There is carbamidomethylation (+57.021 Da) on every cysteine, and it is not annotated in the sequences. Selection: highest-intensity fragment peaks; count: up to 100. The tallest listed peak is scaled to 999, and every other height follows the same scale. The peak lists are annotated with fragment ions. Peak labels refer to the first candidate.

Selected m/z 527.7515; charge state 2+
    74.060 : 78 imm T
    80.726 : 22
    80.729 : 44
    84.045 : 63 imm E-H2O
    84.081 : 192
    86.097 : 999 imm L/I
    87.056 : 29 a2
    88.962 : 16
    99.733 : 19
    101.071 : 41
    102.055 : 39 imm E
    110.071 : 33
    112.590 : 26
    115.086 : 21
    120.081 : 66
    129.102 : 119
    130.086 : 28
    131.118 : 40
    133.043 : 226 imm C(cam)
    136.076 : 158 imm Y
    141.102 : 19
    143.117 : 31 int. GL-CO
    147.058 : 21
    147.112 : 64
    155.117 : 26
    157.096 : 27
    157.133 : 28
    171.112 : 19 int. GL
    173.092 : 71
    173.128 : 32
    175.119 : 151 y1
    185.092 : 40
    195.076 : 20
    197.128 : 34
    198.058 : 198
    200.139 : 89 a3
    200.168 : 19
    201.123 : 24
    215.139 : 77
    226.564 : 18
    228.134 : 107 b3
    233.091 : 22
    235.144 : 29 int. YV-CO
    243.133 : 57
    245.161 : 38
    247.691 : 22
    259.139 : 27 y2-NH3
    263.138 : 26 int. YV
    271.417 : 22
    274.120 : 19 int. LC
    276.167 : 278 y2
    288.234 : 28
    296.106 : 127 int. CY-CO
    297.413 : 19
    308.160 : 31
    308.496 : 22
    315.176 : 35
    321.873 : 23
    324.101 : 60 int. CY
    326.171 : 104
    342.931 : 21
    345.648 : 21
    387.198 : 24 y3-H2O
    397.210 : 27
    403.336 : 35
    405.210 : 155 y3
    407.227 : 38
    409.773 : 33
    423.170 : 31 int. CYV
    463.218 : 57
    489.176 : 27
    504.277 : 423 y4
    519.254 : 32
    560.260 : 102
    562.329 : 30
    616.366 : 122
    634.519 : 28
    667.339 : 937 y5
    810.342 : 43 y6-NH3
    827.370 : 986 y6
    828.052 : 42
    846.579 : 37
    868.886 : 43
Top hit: GGLCYVETR, near certain, 99%
PTMs: only the fixed ones | Theoretical neutral mass: 1053.4913 Da | Precursor error: -2.7 ppm | Explained intensity: 67% | Backbone bonds with an ion: 6 of 8 | Source protein: Adenosine deaminase (A0A3Q0KEH2) | Taxon: Schistosoma mansoni | Neutral mass: 1053.488 Da

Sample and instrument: Sample: Schistosoma mansoni. Digest: trypsin. Measurements were performed with Q Exactive HF as the instrument.